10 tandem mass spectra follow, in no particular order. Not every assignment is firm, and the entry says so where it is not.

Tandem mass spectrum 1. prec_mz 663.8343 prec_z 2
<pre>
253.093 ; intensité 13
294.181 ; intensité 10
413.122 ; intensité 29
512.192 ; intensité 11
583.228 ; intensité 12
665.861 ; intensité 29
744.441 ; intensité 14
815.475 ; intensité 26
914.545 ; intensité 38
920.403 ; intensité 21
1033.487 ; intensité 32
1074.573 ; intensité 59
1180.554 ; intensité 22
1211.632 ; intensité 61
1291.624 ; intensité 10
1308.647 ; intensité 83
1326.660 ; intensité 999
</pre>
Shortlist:
#1 DHC[+57.0215]VAHK[+72.0211]LFK [0.85]
#2 other [0.15]
PTMs: carbamidomethylation on C3 and lactylation on K7
Share of listed intensity explained: 92%
Fragment annotation:
b2+ 253.093
y2+ 294.181
b3+ 413.122
b4+ 512.192
b5+ 583.228
y5+ 744.441
y6+ 815.475
y7+ 914.545
b7+ 920.403
b8+ 1033.487
y8+ 1074.573
b9+ 1180.554
y9+ 1211.632
parent+ 1326.660

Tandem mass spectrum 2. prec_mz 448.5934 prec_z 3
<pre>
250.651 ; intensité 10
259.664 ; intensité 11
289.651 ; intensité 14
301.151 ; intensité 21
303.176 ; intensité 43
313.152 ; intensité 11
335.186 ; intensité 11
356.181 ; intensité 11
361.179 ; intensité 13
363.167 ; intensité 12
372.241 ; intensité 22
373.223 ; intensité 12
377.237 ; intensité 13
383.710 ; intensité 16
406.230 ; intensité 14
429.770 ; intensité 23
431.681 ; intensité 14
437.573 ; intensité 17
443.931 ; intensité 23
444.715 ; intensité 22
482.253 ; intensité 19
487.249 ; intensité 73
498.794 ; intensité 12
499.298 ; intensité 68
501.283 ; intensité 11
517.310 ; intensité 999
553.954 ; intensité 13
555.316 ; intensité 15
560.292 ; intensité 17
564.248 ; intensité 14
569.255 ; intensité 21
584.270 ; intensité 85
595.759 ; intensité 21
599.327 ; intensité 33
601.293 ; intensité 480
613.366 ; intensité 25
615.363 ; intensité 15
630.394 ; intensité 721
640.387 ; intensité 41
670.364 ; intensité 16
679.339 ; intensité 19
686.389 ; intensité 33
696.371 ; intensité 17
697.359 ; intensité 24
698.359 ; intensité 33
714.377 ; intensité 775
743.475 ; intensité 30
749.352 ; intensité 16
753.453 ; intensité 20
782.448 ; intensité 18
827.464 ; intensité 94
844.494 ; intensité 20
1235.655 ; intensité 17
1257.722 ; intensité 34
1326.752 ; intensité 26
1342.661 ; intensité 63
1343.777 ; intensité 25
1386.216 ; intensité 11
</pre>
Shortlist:
#1 KATADNLIK[+86.0368]QR [0.90]
PTMs: hydroxyisobutyrylation on K9
Share of listed intensity explained: 82%
Fragment annotation:
b6++ 301.151
y2+ 303.176
y5++ 372.241
b5+ 487.249
y3-H2O+ 499.298
y3+ 517.310
b6-NH3+ 584.270
y10-H2O++ 599.327
b6+ 601.293
y4-NH3+ 613.366
y4+ 630.394
b7-H2O+ 696.371
b7-NH3+ 697.359
b7+ 714.377
y5+ 743.475
b8+ 827.464

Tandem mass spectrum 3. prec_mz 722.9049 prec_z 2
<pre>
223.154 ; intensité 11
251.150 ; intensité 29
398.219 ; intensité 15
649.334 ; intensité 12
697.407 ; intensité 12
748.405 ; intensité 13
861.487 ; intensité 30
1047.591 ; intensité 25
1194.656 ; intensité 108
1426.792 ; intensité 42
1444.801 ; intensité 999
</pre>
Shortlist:
#1 HLFSVLVK[+86.0368]EMR [0.85]
#2 other [0.15]
PTMs: hydroxyisobutyrylation on K8
Share of listed intensity explained: 97%
Fragment annotation:
a2+ 223.154
b2+ 251.150
b3+ 398.219
y4+ 649.334
b6+ 697.407
y5+ 748.405
y6+ 861.487
y8+ 1047.591
y9+ 1194.656
parent+ 1444.801

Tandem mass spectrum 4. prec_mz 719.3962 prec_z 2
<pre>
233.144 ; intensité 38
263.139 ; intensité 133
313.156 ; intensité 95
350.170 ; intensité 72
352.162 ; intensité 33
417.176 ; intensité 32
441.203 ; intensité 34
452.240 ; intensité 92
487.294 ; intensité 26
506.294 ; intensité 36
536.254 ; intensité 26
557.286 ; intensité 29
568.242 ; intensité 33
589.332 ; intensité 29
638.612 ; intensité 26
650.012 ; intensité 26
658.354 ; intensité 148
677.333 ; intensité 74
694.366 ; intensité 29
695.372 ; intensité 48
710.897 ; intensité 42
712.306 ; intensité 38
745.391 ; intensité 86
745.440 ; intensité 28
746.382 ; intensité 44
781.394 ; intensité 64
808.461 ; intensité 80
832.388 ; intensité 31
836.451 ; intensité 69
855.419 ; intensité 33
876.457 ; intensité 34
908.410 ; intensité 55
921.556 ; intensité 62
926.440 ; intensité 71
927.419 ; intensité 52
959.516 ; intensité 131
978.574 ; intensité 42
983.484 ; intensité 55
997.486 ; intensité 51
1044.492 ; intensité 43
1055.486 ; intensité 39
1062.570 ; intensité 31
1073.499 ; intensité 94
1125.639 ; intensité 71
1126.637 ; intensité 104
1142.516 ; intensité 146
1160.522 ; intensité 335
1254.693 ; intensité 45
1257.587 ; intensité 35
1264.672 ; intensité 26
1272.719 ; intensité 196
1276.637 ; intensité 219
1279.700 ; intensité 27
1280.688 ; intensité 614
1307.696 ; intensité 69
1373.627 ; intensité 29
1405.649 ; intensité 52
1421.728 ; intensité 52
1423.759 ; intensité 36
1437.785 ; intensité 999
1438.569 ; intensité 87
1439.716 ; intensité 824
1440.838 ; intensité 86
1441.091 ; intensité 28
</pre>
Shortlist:
#1 KHTGGK[+86.0368]ILGFFF [0.40]
#2 other [0.60]
Fragment annotation:
y2+ 313.156
b6+ 695.372
parent-NH3++ 710.897
b7+ 808.461
b8+ 921.556
b9+ 978.574
b10+ 1125.639
b11-H2O+ 1254.693
b11+ 1272.719
parent+ 1437.785

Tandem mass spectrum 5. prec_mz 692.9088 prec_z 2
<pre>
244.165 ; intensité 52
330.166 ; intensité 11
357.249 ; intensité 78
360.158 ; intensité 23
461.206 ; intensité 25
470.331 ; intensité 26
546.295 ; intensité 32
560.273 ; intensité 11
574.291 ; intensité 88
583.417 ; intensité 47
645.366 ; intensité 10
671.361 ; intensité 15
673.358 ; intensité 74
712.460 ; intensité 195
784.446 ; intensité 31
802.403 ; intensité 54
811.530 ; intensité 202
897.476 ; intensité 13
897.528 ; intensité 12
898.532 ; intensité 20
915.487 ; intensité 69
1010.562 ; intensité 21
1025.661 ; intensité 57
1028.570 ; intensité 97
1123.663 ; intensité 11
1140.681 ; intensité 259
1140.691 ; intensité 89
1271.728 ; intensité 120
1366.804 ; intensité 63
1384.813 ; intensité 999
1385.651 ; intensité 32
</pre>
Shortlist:
#1 LMDK[+86.0368]VELLLPK [0.90]
PTMs: hydroxyisobutyrylation on K4
Share of listed intensity explained: 84%
Fragment annotation:
y2+ 244.165
int DK[+86.0368] 330.166
y3+ 357.249
b3+ 360.158
int MDK[+86.0368] 461.206
y4+ 470.331
a4+ 546.295
int MDK[+86.0368]V 560.273
b4+ 574.291
y5+ 583.417
a5+ 645.366
b5+ 673.358
y6+ 712.460
b6+ 802.403
y7+ 811.530
b7-H2O+ 897.476
b7+ 915.487
b8-H2O+ 1010.562
y8+ 1025.661
b8+ 1028.570
y9+ 1140.691
y10+ 1271.728
parent+ 1384.813

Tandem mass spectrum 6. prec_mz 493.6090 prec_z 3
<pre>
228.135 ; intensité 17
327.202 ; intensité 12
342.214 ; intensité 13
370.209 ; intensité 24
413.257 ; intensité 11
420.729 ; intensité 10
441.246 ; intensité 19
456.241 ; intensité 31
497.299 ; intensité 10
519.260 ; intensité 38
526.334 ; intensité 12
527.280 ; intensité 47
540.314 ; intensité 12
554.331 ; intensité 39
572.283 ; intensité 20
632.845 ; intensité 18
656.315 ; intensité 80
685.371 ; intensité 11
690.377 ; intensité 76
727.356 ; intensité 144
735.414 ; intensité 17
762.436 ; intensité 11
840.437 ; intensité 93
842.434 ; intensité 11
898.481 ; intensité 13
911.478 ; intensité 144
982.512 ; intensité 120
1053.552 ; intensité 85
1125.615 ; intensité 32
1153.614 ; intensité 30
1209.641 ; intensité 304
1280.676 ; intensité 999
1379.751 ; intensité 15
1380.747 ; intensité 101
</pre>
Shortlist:
#1 VVAGVAAALAHK[+72.0211]YH [0.90]
PTMs: lactylation on K12
Share of listed intensity explained: 85%
Fragment annotation:
int VAG 228.135
b4+ 327.202
y6++ 420.729
y7++ 456.241
y3+ 519.260
y9++ 527.280
int AHK[+72.0211]Y 572.283
y4+ 656.315
y13++ 690.377
y5+ 727.356
y6+ 840.437
y7+ 911.478
y8+ 982.512
y9+ 1053.552
y11+ 1209.641
y12+ 1280.676
y13+ 1379.751

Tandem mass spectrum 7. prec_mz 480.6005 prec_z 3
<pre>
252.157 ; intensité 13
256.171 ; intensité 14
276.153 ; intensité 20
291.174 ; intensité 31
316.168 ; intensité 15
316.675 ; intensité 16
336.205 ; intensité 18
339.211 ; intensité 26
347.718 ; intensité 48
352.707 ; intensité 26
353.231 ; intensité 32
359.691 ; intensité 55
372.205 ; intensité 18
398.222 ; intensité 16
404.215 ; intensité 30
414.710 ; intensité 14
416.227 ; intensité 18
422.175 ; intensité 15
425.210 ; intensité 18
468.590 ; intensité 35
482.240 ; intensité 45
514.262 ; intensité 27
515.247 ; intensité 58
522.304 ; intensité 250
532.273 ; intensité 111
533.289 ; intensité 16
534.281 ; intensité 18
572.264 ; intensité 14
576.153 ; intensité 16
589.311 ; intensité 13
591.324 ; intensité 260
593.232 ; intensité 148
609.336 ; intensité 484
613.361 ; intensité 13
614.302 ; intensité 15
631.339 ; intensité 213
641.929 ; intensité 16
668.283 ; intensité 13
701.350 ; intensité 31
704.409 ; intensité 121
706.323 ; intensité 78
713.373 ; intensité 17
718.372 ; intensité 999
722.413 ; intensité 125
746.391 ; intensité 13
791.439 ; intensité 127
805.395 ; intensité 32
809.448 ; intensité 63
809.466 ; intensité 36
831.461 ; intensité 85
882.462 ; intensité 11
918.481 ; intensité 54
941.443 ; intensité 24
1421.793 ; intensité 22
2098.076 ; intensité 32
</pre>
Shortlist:
#1 HVVK[+58.0055]SISVQQEK [0.75]
#2 other [0.25]
Fragment annotation:
y2+ 276.153
y5++ 316.168
b3+ 336.205
b6-H2O++ 352.707
y6++ 359.691
y3+ 404.215
y7++ 416.227
y4-H2O+ 514.262
y4-NH3+ 515.247
b4+ 522.304
y4+ 532.273
b5-H2O+ 591.324
b5+ 609.336
y5-NH3+ 614.302
y5+ 631.339
y6-NH3+ 701.350
b6-H2O+ 704.409
y6+ 718.372
b6+ 722.413
b7-H2O+ 791.439
b7+ 809.448
y7+ 831.461
y8+ 918.481

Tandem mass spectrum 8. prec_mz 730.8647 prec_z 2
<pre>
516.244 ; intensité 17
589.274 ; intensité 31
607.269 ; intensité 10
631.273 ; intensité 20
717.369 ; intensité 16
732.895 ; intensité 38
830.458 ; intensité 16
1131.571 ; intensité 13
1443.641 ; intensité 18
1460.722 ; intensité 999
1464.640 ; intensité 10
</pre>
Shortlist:
#1 K[+72.0211]EWDLKPMADR [0.40]
#2 other [0.60]
Fragment annotation:
b3+ 516.244
y5+ 589.274
b4+ 631.273
y6+ 717.369
y7+ 830.458
y9+ 1131.571
parent+ 1460.722

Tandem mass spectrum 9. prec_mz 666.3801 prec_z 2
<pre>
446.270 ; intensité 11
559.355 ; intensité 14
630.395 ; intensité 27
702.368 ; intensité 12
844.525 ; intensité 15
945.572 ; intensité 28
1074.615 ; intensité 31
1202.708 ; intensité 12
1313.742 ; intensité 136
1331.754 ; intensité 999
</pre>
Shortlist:
#1 EKETK[+86.0368]ALSLAR [0.40]
#2 other [0.60]
Fragment annotation:
y4+ 446.270
y5+ 559.355
y6+ 630.395
b5+ 702.368
y7+ 844.525
y8+ 945.572
y9+ 1074.615
y10+ 1202.708
parent+ 1331.754

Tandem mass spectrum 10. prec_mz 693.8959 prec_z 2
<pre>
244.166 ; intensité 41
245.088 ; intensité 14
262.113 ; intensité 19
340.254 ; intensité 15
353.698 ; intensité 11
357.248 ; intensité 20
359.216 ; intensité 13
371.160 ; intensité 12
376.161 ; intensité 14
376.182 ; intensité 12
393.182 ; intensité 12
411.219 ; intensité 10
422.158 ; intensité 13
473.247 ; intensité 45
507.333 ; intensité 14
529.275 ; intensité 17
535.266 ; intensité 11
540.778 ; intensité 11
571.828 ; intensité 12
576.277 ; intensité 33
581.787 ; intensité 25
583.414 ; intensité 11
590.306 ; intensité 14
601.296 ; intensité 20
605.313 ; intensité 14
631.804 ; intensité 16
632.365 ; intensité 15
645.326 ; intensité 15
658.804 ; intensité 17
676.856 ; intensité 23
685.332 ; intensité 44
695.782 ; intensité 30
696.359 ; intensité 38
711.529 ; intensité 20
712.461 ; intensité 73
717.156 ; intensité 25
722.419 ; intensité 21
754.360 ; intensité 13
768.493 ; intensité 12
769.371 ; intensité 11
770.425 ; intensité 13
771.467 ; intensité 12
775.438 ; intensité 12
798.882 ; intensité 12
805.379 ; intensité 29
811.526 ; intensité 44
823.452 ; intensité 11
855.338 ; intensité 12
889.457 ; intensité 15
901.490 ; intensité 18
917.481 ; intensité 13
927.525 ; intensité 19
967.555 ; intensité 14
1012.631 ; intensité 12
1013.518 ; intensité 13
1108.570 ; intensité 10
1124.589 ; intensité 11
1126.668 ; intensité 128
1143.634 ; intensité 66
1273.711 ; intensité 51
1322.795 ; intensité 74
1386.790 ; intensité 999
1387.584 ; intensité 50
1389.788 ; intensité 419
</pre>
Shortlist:
#1 LM[+15.9949]DK[+72.0211]VELLLPK [0.90]
PTMs: oxidation on M2 and lactylation on K4
Share of listed intensity explained: 53%
Fragment annotation:
y2+ 244.166
y3+ 357.248
b3+ 376.161
b4+ 576.277
y5+ 583.414
y6+ 712.461
y7+ 811.526
b7+ 917.481
b8-NH3+ 1013.518
y9+ 1126.668
b9+ 1143.634
y10+ 1273.711
parent+ 1386.790

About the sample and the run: The sample originates from Mus musculus. Digestion protease: trypsin. The instrument was timsTOF Pro. Where isotope peaks gave a fragment's charge, it was converted to its singly charged m/z.